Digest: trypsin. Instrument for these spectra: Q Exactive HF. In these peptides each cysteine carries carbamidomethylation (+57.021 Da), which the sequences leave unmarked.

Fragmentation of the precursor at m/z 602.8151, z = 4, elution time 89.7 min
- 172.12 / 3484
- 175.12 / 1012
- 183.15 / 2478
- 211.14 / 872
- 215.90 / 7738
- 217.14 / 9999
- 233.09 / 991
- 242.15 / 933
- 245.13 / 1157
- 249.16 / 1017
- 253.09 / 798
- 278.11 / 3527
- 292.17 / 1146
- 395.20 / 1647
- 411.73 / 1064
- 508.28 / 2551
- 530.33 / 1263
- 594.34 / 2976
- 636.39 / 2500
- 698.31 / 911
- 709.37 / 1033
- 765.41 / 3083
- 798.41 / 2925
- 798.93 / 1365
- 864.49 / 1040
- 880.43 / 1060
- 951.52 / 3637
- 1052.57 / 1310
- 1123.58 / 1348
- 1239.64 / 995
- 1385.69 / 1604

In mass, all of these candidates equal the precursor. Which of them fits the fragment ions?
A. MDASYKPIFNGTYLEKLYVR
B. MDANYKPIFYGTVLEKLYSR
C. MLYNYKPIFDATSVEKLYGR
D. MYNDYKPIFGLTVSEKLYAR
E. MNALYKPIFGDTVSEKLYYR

Best fit: C

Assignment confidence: almost certain
Assigned peaks:
y1: 175.12
y3: 395.20
y4: 508.28
y5: 636.39
y6: 765.41
y7: 864.49
y8: 951.52
y9: 1052.57
y12: 1385.69
y14^2: 798.41
b2: 245.13
a2: 217.14
int(PI-CO): 183.15
int(PI): 211.14
int(YN): 278.11